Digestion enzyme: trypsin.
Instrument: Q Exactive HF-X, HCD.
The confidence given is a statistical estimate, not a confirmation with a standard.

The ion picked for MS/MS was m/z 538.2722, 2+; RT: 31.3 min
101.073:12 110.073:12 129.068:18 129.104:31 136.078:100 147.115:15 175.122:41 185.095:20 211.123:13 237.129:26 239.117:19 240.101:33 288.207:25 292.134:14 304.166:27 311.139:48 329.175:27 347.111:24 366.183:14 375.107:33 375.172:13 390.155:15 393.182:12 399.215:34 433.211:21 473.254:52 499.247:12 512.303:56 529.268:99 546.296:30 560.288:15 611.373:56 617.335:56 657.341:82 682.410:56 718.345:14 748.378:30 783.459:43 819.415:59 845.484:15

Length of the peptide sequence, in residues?
Peptide length = 9 residues.

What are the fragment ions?
175.122	y1 +R
304.166	y2 +E
433.211	y3 +E
546.296	y4 +I
617.335	y5 +A
748.378	y6 +M
819.415	y7 +A
366.183	y6-NH3++
239.117	b2-H2O
240.101	b2-NH3
311.139	b3-NH3
101.073	a1
529.268	prec-H2O++

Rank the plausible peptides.
QQAMAIEER [confident]
Apparently also in the isolation window: AGYTAVISHR [z=2] - b2 129.068, b3 292.134, b4 393.182, y3 399.215, y4 512.303, y5 611.373, y6 682.410, y7 783.459